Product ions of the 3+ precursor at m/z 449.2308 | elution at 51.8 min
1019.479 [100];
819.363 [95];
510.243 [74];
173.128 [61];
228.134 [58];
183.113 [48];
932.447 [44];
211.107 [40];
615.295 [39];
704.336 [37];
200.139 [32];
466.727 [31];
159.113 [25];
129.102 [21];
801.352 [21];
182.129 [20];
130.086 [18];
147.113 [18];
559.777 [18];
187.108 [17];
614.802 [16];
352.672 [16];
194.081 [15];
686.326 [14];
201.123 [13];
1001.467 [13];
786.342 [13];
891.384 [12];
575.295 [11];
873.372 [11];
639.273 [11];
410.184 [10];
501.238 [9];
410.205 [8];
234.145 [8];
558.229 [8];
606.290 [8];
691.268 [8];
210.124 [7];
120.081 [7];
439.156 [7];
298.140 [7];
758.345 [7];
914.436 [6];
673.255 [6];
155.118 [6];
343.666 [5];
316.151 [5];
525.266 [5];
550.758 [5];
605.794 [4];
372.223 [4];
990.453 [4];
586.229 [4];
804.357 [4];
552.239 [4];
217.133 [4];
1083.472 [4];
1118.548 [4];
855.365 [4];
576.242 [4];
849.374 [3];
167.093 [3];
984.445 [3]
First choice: VQVSLDEH(cam)FSK (prob. 0.70)
Observed mass: 1344.671 Da
Fragment ions:
y8: 1019.479
y6: 819.363
y8++: 510.243
int SL-CO: 173.128
b2: 228.134
int SL-H2O: 183.113
y7: 932.447
b2-NH3: 211.107
y10-NH3++: 615.295
y5: 704.336
a2: 200.139
y7++: 466.727
int VS-CO: 159.113
y1-H2O: 129.102
y6-H2O: 801.352
y1-NH3: 130.086
y1: 147.113
y9++: 559.777
int VS: 187.108
y10-H2O++: 614.802
y5++: 352.672
y5-H2O: 686.326
int SL: 201.123
y8-H2O: 1001.467
y4: 575.295
y6++: 410.184
y8-H2O++: 501.238
y2: 234.145
int EH(cam)FS: 558.229
b2-H2O: 210.124
imm(F): 120.081
int DEH(cam): 439.156
int SLD-H2O: 298.140
y7-H2O: 914.436
y5-H2O++: 343.666
int SLD: 316.151
int DEH(cam)F: 586.229
int LDEH(cam): 552.239
y9: 1118.548

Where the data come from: The sample was digested using trypsin. The mass spectrometer used was Orbitrap Exploris 480, with HCD as the fragmentation method.